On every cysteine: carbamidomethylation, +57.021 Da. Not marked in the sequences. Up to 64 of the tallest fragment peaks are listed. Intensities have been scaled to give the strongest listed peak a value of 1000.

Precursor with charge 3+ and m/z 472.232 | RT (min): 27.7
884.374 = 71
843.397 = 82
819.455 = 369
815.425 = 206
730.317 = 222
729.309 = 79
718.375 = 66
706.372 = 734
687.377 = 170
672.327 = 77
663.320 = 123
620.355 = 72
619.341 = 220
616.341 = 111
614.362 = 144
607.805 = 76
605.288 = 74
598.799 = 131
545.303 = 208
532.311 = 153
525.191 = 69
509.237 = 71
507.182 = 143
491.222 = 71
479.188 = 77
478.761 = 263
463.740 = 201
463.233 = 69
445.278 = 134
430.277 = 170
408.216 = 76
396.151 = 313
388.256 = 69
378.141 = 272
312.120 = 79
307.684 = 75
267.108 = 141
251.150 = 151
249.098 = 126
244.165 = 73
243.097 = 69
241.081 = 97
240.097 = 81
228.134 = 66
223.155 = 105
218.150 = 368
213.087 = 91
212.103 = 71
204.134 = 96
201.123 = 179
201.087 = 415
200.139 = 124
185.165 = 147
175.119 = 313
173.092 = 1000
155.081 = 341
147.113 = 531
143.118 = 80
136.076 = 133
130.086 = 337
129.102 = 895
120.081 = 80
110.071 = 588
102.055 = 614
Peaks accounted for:
147.113 → y1
218.150 → y2
388.256 → y4
445.278 → y5
532.311 → y6
619.341 → y7
706.372 → y8
819.455 → y9
478.761 → y10²⁺
607.805 → y12²⁺
672.327 → y13²⁺
201.087 → b2
129.102 → y1-H2O
130.086 → y1-NH3
200.139 → y2-H2O
201.123 → y2-NH3
598.799 → y12-H2O²⁺
663.320 → y13-H2O²⁺
312.120 → b3-H2O
173.092 → a2
223.155 → internal HL-CO
228.134 → internal GGL
249.098 → internal EH-H2O
251.150 → internal HL
267.108 → internal EH
378.141 → internal EEH-H2O
396.151 → internal EEH
509.237 → internal EEHL
525.191 → internal EEEH
102.055 → imm E
110.071 → imm H
Match: AEEEHLSSSGGLAK (secure, 99%)
Monoisotopic mass: 1413.6736 Da
Species: Homo sapiens
Observed mass: 1413.674 Da
Residues whose order the peaks leave open: G11-L12
Likely also present: QEAADAALR, 2+, precursor 472.74. Ions: y1 175.119, y4 430.277, y5 545.303, y6 616.341, y7 687.377

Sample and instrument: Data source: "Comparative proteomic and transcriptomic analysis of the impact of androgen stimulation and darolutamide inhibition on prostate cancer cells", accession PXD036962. Organism(s): Homo sapiens. Experimental condition: strain: VCaP; material: prostate cancer cell line. The protease here was trypsin. For these measurements the instrument was Q Exactive Plus and fragmentation was done by HCD.